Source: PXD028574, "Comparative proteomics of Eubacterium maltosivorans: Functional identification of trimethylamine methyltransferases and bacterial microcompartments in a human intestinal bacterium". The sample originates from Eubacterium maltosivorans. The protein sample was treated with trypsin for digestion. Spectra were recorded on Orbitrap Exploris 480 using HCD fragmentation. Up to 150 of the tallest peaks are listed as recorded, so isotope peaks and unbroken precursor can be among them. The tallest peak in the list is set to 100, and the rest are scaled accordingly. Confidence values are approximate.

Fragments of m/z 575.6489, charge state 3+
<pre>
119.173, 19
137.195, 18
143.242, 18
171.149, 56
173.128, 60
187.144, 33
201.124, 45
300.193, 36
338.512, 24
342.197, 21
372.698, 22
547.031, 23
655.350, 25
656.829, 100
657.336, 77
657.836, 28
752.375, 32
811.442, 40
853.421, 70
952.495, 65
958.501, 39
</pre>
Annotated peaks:
y5+	655.35
y7+ +GV	811.44
y8+ +F	958.50
y12++	656.83
b3+ +VVT	300.19
a2+	171.15
y12++ isotope	657.34
y12++ 2nd isotope	657.84
Call: VVTIPGEAFGVTEHIR - 90%
Molecular formula: C78H125N21O23
Precursor error: -0.5 ppm
Intensity explained: 47%
Bonds covered: 5 of 15
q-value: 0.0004
Protein match: Aminotransferase (CPZ25_008170, A0A4P9C7F4)